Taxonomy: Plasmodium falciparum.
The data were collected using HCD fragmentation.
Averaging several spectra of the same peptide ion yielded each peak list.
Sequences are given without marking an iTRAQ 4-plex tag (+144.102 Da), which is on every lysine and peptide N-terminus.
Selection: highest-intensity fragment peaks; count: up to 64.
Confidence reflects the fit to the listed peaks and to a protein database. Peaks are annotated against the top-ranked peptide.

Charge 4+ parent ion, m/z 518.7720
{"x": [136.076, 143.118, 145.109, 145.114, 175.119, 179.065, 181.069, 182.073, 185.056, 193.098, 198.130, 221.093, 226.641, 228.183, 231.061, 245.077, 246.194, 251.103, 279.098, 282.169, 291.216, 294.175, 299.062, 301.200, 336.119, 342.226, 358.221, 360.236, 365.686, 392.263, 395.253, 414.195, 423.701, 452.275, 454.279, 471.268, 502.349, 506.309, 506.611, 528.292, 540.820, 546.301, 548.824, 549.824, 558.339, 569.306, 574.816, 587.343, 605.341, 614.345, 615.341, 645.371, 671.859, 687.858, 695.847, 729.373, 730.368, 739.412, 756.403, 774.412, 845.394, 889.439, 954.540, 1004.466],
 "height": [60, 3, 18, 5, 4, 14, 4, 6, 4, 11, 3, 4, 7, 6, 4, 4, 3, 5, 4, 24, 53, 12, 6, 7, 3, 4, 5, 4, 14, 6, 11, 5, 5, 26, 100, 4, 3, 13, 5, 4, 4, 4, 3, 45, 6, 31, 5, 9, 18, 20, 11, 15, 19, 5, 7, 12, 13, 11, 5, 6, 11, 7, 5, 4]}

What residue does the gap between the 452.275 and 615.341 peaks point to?
Gap of 163.066 observed, consistent with residue mass 163.063 for tyrosine (Y).

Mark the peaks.
291.216 [y1 +K]; 454.279 [y2 +Y]; 569.306 [y3 +D]; 739.412 [y5 +GL]; 506.309 [y6^2 +K]; 549.824 [y7^2 +S]; 614.345 [y8^2 +E]; 671.859 [y9^2 +D]; 729.373 [y10^2 +D]; 282.169 [b1 +H]; 395.253 [b2 +I]; 198.130 [b2^2]; 452.275 [b3 +G]; 226.641 [b3^2]; 615.341 [b4 +Y]; 730.368 [b5 +D]; 365.686 [b5^2]; 845.394 [b6 +D]; 695.847 [b10^2]; 540.820 [y7-H2O^2]; 605.341 [y8-H2O^2]; 414.195 [b6-H2O^2]; 587.343 [a4]; 193.098 [internal GY-CO]; 221.093 [internal GY]; 231.061 [internal DD]; 245.077 [internal DE]; 251.103 [internal YD-CO]; 279.098 [internal YD]; 336.119 [internal GYD]; 342.226 [internal SK-H2O]; 360.236 [internal SK]; 546.301 [internal ESKG]; 558.339 [internal KGLD]; 136.076 [immonium Y]; 145.109 [intact tag]

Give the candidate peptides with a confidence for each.
- HIGYDDESKGLDYK (confident, 99%)